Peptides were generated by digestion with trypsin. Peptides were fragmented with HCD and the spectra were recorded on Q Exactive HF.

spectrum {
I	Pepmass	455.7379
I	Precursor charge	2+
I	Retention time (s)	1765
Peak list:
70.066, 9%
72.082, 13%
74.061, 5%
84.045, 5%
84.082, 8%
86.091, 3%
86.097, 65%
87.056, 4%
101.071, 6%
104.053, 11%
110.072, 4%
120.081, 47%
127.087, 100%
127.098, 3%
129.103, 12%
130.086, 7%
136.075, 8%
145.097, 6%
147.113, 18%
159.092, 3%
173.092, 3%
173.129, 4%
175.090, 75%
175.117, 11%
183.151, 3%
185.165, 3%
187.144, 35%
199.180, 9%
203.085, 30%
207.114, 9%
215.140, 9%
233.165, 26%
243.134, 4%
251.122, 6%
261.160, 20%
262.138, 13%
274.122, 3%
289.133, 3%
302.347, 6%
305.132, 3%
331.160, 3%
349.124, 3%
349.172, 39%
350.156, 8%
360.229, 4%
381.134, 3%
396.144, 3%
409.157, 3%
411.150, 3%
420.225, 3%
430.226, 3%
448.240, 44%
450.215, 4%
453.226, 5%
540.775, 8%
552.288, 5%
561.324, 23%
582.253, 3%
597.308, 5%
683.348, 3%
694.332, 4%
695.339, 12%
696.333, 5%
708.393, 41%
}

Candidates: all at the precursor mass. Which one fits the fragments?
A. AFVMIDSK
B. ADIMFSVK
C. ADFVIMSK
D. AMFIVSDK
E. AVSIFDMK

Option D, AMFIVSDK. Looking at matched b and y ions, we get 3 for A, 2 for B, 2 for C, 9 for D and 2 for E.

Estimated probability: 99%
Fragment annotation:
V immonium	72.08
K-17 immonium	84.08
L/I immonium	86.10
M immonium	104.05
F immonium	120.08
y1-18	129.10
y1-17	130.09
y1	147.11
a2	175.09
b2	203.09
internal FI-28	233.17
internal FI	261.16
y2	262.14
y3-18	331.16
y3	349.17
b3	350.16
internal FIV	360.23
y7^2+	420.23
y4-18	430.23
y4	448.24
y5	561.32
y6	708.39